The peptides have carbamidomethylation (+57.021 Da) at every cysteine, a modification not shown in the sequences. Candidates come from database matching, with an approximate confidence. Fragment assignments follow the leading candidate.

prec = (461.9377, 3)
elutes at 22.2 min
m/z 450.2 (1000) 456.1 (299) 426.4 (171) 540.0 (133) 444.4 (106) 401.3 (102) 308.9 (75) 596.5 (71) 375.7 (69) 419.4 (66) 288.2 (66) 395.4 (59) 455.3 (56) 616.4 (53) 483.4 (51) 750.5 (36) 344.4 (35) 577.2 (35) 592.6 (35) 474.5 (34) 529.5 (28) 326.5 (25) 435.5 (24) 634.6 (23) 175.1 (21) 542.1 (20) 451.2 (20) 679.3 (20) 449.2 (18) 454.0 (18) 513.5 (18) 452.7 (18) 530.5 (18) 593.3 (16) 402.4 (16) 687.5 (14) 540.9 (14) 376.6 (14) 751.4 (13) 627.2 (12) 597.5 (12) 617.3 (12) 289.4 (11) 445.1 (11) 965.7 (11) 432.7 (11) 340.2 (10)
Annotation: 175.1 [y1 +R], 288.2 [y2 +I], 401.3 [y3 +L], 529.5 [y4 +Q], 616.4 [y5 +S], 308.9 [y5²⁺], 687.5 [y6 +A], 344.4 [y6²⁺], 592.6 [y11²⁺], 750.5 [b8-H2O], 375.7 [b8-H2O²⁺], 483.4 [b10-H2O²⁺], 540.0 [b11-H2O²⁺], 596.5 [b12-H2O²⁺], 456.1 [precursor-H2O³⁺], 402.4 [y3 iso1], 617.3 [y5 iso1]
Candidate: EATGKPIASQLIR
Probability: 0.99
Modified residues: none
Chemical formula: C60H106N18O19
Precursor mass error: +2.2 ppm
Explained intensity: 37%
Cleavages seen: 7 of 12
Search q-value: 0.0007
Observed mass: 1382.791 Da

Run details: The material is from Eubacterium limosum. The sample: strain: ATCC 8486; material: cells; medium: defined medium with 50 mM proline betaine; treatment: growth substrate proline betaine. The digesting enzyme was trypsin. The mass spectrometer used for acquisition was Orbitrap Fusion. MS2 resolution: low (0.5 m/z tolerance).